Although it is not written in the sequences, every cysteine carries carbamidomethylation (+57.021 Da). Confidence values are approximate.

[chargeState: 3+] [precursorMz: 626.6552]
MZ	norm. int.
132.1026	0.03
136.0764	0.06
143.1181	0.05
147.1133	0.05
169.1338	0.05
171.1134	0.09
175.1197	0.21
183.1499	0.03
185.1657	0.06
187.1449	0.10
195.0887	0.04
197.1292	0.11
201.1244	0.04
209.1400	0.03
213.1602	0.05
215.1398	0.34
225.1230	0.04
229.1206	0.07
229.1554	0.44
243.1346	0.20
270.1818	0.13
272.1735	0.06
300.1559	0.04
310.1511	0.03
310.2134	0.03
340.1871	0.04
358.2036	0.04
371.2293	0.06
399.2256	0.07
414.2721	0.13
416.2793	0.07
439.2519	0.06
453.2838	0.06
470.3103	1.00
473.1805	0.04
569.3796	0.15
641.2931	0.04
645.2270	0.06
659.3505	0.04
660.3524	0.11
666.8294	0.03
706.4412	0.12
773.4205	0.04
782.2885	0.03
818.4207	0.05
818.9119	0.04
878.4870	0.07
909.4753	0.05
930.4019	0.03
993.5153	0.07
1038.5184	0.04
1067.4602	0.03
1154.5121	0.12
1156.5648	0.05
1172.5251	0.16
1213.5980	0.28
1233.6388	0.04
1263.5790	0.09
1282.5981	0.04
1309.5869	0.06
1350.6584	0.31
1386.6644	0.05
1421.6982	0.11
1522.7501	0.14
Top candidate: ELLTAHGYDGDHVPVVR
Chance of being right: 99%
Calculated monoisotopic mass: 1876.9432 Da | Matched intensity: 61% | Backbone bonds with an ion: 11 of 16 | Taxon: Streptomyces rimosus
What each peak is: 175.1197 = y1, 470.3103 = y4, 569.3796 = y5, 706.4412 = y6, 878.4870 = y8, 993.5153 = y9, 1213.5980 = y11, 1350.6584 = y12, 1421.6982 = y13, 1522.7501 = y14, 818.4207 = y15(2+), 243.1346 = b2, 1172.5251 = b11, 1309.5869 = b12, 453.2838 = y4-NH3, 666.8294 = y12-H2O(2+), 225.1230 = b2-H2O, 439.2519 = b4-H2O, 1154.5121 = b11-H2O, 215.1398 = a2, 169.1338 = internal VP-CO, 195.0887 = internal HG, 197.1292 = internal VP, 310.1511 = internal TAH, 473.1805 = internal HGYD, 136.0764 = imm. Y

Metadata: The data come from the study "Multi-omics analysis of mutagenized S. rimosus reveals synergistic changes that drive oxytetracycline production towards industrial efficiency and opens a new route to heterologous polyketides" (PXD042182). Sample from Streptomyces rimosus subsp. rimosus. The digestion used trypsin. Spectrometer: Q Exactive HF. Charge deconvolution was applied to those fragments whose charge was readable.